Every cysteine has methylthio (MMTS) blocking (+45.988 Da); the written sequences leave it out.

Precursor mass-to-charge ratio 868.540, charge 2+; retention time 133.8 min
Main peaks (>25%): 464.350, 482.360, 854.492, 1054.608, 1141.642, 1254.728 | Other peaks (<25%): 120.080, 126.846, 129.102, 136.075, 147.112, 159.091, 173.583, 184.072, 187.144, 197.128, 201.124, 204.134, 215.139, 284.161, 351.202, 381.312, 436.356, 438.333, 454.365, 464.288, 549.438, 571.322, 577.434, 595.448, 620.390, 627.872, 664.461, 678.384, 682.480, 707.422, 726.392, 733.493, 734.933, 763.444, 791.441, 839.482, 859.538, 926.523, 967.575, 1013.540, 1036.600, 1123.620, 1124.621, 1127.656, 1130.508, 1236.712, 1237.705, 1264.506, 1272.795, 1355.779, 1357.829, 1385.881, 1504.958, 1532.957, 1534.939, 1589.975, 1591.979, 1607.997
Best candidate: [Myristoyl]-GLTISSLFSRLFGK (prob. 80%); anything else (prob. 20%)
Precursor neutral mass: 1735.065 Da
Fragment matches: {"1141.642": "y10", "464.350": "b3-H2O", "1054.608": "y9", "854.492": "y7", "482.360": "b3", "1254.728": "y11", "381.312": "b2", "577.434": "b4-H2O", "967.575": "y8", "1355.779": "y12", "204.134": "y2", "707.422": "y6", "678.384": "y12++", "120.080": "immonium F", "1532.957": "b12", "187.144": "internal-LT-CO", "1124.621": "y10-NH3", "351.202": "y3", "197.128": "internal-LT-H2O", "859.538": "prec-H2O++", "571.322": "y10++", "627.872": "y11++", "129.102": "y1-H2O", "1385.881": "b11", "215.139": "internal-LT", "1272.795": "b10", "595.448": "b4", "454.365": "a3", "147.112": "y1", "734.933": "y13++", "1589.975": "b13", "1123.620": "y10-H2O", "664.461": "b5-H2O", "682.480": "b5", "620.390": "y5", "201.124": "internal-IS", "1036.600": "y9-H2O", "1504.958": "a12", "464.288": "y4", "1237.705": "y11-NH3", "1236.712": "y11-H2O"}

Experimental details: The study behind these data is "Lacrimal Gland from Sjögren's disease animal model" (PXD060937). The sample under study is from Mus musculus. Recorded for this sample: material: lacrimal gland; strain: BALB/c; health: healthy control; time: 38 weeks of age; extract: urea lysate, S-Trap tryptic digest. The protein sample was treated with trypsin for digestion. Instrument: Orbitrap Fusion ETD; fragmentation: HCD.